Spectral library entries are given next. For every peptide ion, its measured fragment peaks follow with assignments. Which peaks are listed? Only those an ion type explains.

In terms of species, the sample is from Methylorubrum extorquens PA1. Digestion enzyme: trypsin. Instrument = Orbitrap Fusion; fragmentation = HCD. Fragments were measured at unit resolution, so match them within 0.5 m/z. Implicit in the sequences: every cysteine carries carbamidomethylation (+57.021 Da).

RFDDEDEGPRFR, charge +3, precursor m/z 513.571
m/z 129.14, relInt 8, assignment a1
m/z 157.09, relInt 4, assignment y1-H2O
m/z 175.08, relInt 7, assignment y1
m/z 316.74, relInt 64, assignment y5++
m/z 322.15, relInt 4, assignment y2
m/z 381.22, relInt 100, assignment y6++
m/z 419.23, relInt 6, assignment b3
m/z 438.76, relInt 5, assignment y7++
m/z 494.21, relInt 9, assignment y8-H2O++
m/z 503.39, relInt 17, assignment y8++
m/z 507.91, relInt 29, assignment p-H2O+++
m/z 534.23, relInt 18, assignment b4
m/z 560.74, relInt 7, assignment y9++
m/z 615.40, relInt 12, assignment y5-NH3
m/z 616.37, relInt 3, assignment y5-NH3 isotope
m/z 663.27, relInt 10, assignment b5
m/z 691.71, relInt 10, assignment y11++
m/z 778.38, relInt 39, assignment b6
m/z 779.42, relInt 7, assignment b6 isotope
m/z 907.39, relInt 8, assignment b7
Confidence: 0.99

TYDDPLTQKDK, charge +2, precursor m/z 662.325
m/z 129.15, relInt 7, assignment y1-H2O
m/z 136.10, relInt 10, assignment Y immonium
m/z 147.20, relInt 5, assignment y1
m/z 237.04, relInt 100, assignment a2
m/z 262.14, relInt 6, assignment y2
m/z 264.99, relInt 31, assignment b2
m/z 362.05, relInt 5, assignment b3-H2O
m/z 380.11, relInt 7, assignment b3
m/z 390.25, relInt 3, assignment y3
m/z 415.27, relInt 19, assignment y7++
m/z 472.84, relInt 9, assignment y8++
m/z 495.17, relInt 19, assignment b4
m/z 518.49, relInt 6, assignment y4
m/z 530.25, relInt 15, assignment y9++
m/z 611.80, relInt 15, assignment y10++
m/z 619.44, relInt 8, assignment y5
m/z 653.52, relInt 18, assignment p-H2O++
m/z 732.32, relInt 8, assignment y6
m/z 806.39, relInt 3, assignment b7
m/z 829.54, relInt 63, assignment y7
m/z 830.51, relInt 29, assignment y7 isotope
m/z 926.53, relInt 4, assignment y8-H2O
m/z 944.62, relInt 16, assignment y8
m/z 1041.53, relInt 4, assignment y9-H2O
m/z 1059.56, relInt 34, assignment y9
m/z 1060.62, relInt 12, assignment y9 isotope
m/z 1177.63, relInt 4, assignment b10
Confidence: 0.99

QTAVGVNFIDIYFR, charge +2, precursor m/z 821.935
m/z 175.22, relInt 16, assignment y1
m/z 212.21, relInt 31, assignment b2-H2O
m/z 230.07, relInt 25, assignment b2
m/z 283.19, relInt 28, assignment b3-H2O
m/z 322.17, relInt 10, assignment y2
m/z 440.19, relInt 34, assignment b5-NH3
m/z 485.40, relInt 17, assignment y3
m/z 598.44, relInt 20, assignment y4
m/z 652.45, relInt 9, assignment b7-H2O
m/z 713.41, relInt 16, assignment y5
m/z 813.23, relInt 100, assignment p-H2O++
m/z 826.55, relInt 16, assignment y6
m/z 973.59, relInt 11, assignment y7
m/z 1027.65, relInt 12, assignment b10-H2O
m/z 1087.66, relInt 42, assignment y8
m/z 1243.75, relInt 60, assignment y10
m/z 1244.80, relInt 56, assignment y10 isotope
Confidence: 0.99

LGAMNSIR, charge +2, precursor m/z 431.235
m/z 143.11, relInt 18, assignment a2
m/z 157.08, relInt 37, assignment y1-H2O
m/z 171.12, relInt 75, assignment b2
m/z 175.21, relInt 72, assignment y1
m/z 242.12, relInt 59, assignment b3
m/z 288.25, relInt 12, assignment y2
m/z 375.17, relInt 23, assignment y3
m/z 489.30, relInt 67, assignment y4
m/z 490.31, relInt 15, assignment y4 isotope
m/z 620.43, relInt 52, assignment y5
m/z 621.30, relInt 9, assignment y5 isotope
m/z 691.38, relInt 51, assignment y6
m/z 748.44, relInt 100, assignment y7
m/z 749.47, relInt 30, assignment y7 isotope
Confidence: 0.99

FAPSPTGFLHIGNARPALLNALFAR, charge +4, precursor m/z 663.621
m/z 120.20, relInt 14, assignment F immonium
m/z 157.06, relInt 9, assignment y1-H2O
m/z 191.18, relInt 12, assignment a2
m/z 219.08, relInt 5, assignment b2
m/z 613.41, relInt 3, assignment b12++
m/z 718.56, relInt 13, assignment y20+++
m/z 742.65, relInt 22, assignment y14++
m/z 750.78, relInt 100, assignment y21+++
m/z 779.85, relInt 25, assignment y22+++
m/z 799.01, relInt 9, assignment y15++
m/z 812.17, relInt 22, assignment y23+++
m/z 867.76, relInt 15, assignment y16++ or b17++
m/z 997.81, relInt 4, assignment y18++
m/z 1026.52, relInt 10, assignment y19++
m/z 1085.50, relInt 2, assignment y10
m/z 1125.41, relInt 7, assignment y21++
Confidence: 0.99